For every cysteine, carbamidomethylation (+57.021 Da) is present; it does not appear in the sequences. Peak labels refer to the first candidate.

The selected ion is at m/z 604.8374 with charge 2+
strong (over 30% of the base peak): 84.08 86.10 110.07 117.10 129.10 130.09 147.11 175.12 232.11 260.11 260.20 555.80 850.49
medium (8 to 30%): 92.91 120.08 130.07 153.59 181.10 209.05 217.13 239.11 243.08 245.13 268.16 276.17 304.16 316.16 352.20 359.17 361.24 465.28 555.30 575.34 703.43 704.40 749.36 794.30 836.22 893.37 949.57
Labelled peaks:
* 147.11 = y1 +K
* 260.20 = y2 +I
* 361.24 = y3 +T
* 575.34 = y5 +DV
* 703.43 = y6 +K
* 850.49 = y7 +F
* 949.57 = y8 +V
* 555.30 = y9(2+) +C
* 260.11 = b2 +VC
* 359.17 = b3 +V
* 749.36 = b6 +FKD
* 129.10 = y1-H2O
* 130.09 = y1-NH3
* 232.11 = a2
* 276.17 = int FK
* 84.08 = immonium K-NH3
* 86.10 = immonium L/I
* 120.08 = immonium F
* 555.80 = y9(2+) M+1
Top candidate: VCVFKDVTIK
Posterior probability: 0.99
Modified residues: only the fixed ones
Mass error: -2.7 ppm
Intensity explained: 61%
Bonds covered: 9 of 9
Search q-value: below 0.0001
Source protein: ABC transporter, ATP-binding protein NrtD (NITMOv2_1273, A0A0K2G9Q5)
Protein's organism: Nitrospira moscoviensis
Observed mass: 1207.660 Da

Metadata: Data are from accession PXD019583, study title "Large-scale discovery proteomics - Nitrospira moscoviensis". Biological source: Nitrospira moscoviensis. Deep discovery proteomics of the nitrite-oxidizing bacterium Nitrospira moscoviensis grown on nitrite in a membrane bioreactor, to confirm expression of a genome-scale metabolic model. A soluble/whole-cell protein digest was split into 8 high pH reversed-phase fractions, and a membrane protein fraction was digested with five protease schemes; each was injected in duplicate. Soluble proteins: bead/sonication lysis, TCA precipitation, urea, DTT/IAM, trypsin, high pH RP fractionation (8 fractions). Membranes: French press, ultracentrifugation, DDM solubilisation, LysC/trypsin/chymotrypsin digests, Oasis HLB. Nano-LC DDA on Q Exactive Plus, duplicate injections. The sample: run type: fraction series; strain: M-1; genome: NZ_CP011801.1; material: cells; medium: NOB mineral salts medium with nitrite; setting: membrane bioreactor, steady state; extract: soluble protein fraction, high pH reversed-phase fractionated; fraction: high pH fraction 6. Proteins were proteolysed with trypsin.